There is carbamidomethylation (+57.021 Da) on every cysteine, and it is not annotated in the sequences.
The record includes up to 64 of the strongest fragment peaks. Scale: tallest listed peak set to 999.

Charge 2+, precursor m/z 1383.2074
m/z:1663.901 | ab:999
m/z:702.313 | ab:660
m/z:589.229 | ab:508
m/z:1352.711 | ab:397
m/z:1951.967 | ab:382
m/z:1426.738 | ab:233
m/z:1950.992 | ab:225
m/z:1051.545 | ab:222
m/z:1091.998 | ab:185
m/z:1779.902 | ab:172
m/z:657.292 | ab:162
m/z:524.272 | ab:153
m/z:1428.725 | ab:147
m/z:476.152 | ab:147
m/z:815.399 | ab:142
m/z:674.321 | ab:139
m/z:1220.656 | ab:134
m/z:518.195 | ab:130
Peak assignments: y10 = 1051.545, y13 = 1352.711, y16 = 1663.901, y19 = 1950.992, b4 = 518.195, b5 = 589.229, b6 = 702.313, b7 = 815.399, a6 = 674.321
Match: LCEDALIATDPTITSLGSNLEAAVYK
Probability: 90%
Chemical formula: C120H197N29O43S; Error: +5.8 ppm; Share of listed intensity explained: 67%; Bond coverage: 7 of 25; Order not shown by the fragments: L1-D4, A8-D10, P11-I13, T14-L16, G17-K26

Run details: The sample was obtained from Arabidopsis thaliana. Conditions of this sample: strain: Col-0; genotype: wild type; material: seedlings (cotyledons); treatment: lincomycin; time: 6 days after sowing; extract: soluble protein fraction. Proteins were cut into peptides with trypsin. Mass spectrometer: Q Exactive.